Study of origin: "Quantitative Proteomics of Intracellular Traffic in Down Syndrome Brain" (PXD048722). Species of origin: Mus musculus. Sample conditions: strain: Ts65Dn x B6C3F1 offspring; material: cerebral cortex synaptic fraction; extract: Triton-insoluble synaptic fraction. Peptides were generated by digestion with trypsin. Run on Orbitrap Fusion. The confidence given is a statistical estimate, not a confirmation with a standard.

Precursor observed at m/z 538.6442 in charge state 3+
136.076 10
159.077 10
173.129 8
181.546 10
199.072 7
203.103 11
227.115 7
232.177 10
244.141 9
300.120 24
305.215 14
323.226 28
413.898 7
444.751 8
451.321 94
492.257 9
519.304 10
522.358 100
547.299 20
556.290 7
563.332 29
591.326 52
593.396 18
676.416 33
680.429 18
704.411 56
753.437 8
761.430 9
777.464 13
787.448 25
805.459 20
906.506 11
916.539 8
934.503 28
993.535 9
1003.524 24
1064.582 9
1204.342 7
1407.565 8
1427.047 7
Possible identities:
1. SRFTVLTESAAK[TMTpro], very high, 99%
Mods: a TMTpro tag on K12
Monoisotopic mass: 1612.9109 Da
Explained intensity: 72%
Cleavages seen: 9 of 11
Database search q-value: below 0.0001
Taxon: Mus musculus
Stretches of unproven order: S1-R2, F3-T4
Fragment assignments:
136.076 10 unassigned
159.077 10 SA internal
173.129 8 unassigned
181.546 10 unassigned
199.072 7 unassigned
203.103 11 unassigned
227.115 7 b2-NH3
232.177 10 unassigned
244.141 9 b2
300.120 24 unassigned
305.215 14 cleaved tag
323.226 28 unassigned
413.898 7 unassigned
444.751 8 unassigned
451.321 94 y1
492.257 9 b4
519.304 10 unassigned
522.358 100 y2
547.299 20 unassigned
556.290 7 unassigned
563.332 29 a5
591.326 52 b5
593.396 18 y3
676.416 33 a6
680.429 18 y4
704.411 56 b6
753.437 8 unassigned
761.430 9 unassigned
777.464 13 a7
787.448 25 b7-H2O
805.459 20 b7
906.506 11 a8
916.539 8 unassigned
934.503 28 b8
993.535 9 unassigned
1003.524 24 b9-H2O
1064.582 9 unassigned
1204.342 7 unassigned
1407.565 8 unassigned
1427.047 7 unassigned